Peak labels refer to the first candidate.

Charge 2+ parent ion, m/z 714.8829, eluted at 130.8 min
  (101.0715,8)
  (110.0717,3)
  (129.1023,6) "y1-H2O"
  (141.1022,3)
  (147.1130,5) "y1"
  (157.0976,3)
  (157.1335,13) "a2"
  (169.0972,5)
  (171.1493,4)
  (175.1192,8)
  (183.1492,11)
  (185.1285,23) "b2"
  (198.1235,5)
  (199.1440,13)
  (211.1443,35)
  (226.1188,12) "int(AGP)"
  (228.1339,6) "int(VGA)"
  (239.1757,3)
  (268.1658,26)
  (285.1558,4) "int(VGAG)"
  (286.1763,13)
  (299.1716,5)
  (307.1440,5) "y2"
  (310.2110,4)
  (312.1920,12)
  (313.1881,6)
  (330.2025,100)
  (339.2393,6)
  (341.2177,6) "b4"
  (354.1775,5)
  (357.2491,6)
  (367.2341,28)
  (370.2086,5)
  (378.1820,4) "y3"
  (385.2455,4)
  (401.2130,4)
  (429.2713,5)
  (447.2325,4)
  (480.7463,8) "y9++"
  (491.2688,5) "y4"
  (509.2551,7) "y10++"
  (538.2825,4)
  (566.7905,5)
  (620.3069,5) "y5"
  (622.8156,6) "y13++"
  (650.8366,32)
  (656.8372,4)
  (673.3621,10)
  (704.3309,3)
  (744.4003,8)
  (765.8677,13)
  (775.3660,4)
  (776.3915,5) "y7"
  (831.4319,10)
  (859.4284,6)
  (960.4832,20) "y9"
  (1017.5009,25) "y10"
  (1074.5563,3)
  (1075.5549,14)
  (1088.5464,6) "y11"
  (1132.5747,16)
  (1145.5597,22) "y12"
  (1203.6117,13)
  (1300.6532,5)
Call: AIVGAGPSGVELAC(+57.02)K
Est. probability: 0.99
Modified residues: carbamidomethylation on C14
Elemental formula: C61H105N17O20S
Monoisotopic mass: 1427.7443 Da
Intensity explained: 28%
Cleavages seen: 11 of 14
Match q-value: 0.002
Observed mass: 1427.751 Da
Peptide ends: one end was not made by the enzyme
Residues whose order the peaks leave open: A1-I2, P7-S8, G9-V10

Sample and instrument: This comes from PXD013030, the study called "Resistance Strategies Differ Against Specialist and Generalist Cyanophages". The sample: organism: Synechococcus; treatment: cyanophage infection. Enzyme: trypsin. MS instrument: Q Exactive | fragmentation: HCD.